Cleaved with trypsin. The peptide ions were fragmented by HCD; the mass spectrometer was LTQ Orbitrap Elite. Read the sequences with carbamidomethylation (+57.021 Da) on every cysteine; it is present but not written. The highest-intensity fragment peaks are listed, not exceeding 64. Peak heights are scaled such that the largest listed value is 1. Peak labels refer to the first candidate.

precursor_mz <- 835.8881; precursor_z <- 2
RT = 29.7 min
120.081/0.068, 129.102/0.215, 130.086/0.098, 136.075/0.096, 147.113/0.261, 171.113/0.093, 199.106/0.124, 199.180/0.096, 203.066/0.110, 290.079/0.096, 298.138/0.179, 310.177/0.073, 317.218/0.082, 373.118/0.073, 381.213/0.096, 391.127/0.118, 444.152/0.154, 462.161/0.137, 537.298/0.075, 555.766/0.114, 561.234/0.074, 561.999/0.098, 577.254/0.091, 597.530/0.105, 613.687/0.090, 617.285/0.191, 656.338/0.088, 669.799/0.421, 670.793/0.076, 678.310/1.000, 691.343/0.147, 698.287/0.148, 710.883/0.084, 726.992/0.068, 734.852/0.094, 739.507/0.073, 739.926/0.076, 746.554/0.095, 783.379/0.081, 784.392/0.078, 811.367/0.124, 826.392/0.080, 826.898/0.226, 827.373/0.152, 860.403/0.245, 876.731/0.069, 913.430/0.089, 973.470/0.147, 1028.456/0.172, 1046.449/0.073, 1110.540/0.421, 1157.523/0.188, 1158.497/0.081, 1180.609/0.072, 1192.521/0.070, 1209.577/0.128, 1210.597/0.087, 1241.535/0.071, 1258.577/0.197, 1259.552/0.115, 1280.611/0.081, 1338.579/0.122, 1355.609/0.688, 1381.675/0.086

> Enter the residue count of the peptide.
The peptide is 14 residues long.

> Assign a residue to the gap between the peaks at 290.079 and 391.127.
Spacing 101.048 -> threonine (T), residue mass 101.048.

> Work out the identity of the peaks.
147.113 = y1 | 317.218 = y3 | 537.298 = y5 | 860.403 = y7 | 973.470 = y8 | 1110.540 = y9 | 555.766 = y9^2 | 1209.577 = y10 | 1280.611 = y11 | 1381.675 = y12 | 691.343 = y12^2 | 290.079 = b2 | 391.127 = b3 | 462.161 = b4 | 561.234 = b5 | 698.287 = b6 | 811.367 = b7 | 129.102 = y1-18 | 130.086 = y1-17 | 373.118 = b3-18 | 444.152 = b4-18 | 783.379 = a7 | 826.898 = prec-18^2 | 827.373 = prec-17^2 | 136.075 = imm Y

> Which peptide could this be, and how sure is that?
CETAVHICYGYGIK
Confidence: 0.99

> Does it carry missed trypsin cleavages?
No, none.

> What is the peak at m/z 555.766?
At m/z 555.766 the ion is y9^2, which denotes the last 9 residues (HICYGYGIK), charge 2+.

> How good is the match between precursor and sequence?
Error in ppm: +1.4 (calculated m/z 835.8869).

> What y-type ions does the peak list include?
y1, y3, y5, y7, y8, y9, y10, y11 and y12.